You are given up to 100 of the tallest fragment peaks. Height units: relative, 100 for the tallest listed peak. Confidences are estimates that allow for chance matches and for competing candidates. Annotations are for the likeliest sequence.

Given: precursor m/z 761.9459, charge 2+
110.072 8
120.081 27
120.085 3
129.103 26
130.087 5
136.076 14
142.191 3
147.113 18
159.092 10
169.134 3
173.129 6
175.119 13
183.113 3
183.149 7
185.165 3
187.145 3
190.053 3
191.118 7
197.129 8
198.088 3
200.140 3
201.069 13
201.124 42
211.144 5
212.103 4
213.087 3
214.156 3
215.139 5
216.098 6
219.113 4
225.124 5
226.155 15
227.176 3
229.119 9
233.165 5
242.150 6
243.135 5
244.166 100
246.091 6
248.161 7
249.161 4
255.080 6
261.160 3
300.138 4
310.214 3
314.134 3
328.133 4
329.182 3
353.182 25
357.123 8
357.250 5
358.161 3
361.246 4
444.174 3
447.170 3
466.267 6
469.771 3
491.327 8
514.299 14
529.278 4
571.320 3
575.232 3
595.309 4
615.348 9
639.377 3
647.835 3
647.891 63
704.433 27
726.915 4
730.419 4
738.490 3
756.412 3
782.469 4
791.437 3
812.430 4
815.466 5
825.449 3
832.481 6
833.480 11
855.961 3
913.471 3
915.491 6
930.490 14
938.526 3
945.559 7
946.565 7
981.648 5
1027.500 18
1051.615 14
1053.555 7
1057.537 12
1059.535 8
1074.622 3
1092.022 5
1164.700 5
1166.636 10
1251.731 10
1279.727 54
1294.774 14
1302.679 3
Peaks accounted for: 129.103 = y1-H2O, 130.087 = y1-NH3, 147.113 = y1, 183.149 = int. IP-CO, 201.124 = a2, 211.144 = int. IP, 215.139 = int. IE-CO, 225.124 = int. IE-H2O, 226.155 = y2-H2O, 227.176 = int. LL, 229.119 = b2, 243.135 = int. IE, 244.166 = y2, 314.134 = int. PTD, 357.250 = y3, 491.327 = y8++, 639.377 = y11-NH3++, 647.891 = y11++, 704.433 = y12++, 981.648 = y8, 1053.555 = b9, 1166.636 = b10, 1251.731 = a11, 1279.727 = b11, 1294.774 = y11
Proposed peptides:
* DIPTDLRIELLPK 99%
Modified residues: none
Explained intensity: 50%
Bonds covered: 7 of 12
Source protein: Aldehyde oxidase 1 (AOX1, Q9VF53)
Position in protein: 1190-1202
Species: Drosophila melanogaster

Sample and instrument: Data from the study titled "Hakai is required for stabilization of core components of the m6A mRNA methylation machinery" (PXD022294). Source organism: Drosophila melanogaster. Recorded for this sample: strain: S2R+; material: cells; genotype: control knockdown (lacZ dsRNA). Enzyme: trypsin. The fragmentation method was HCD, and the measurements were made on Q Exactive Plus.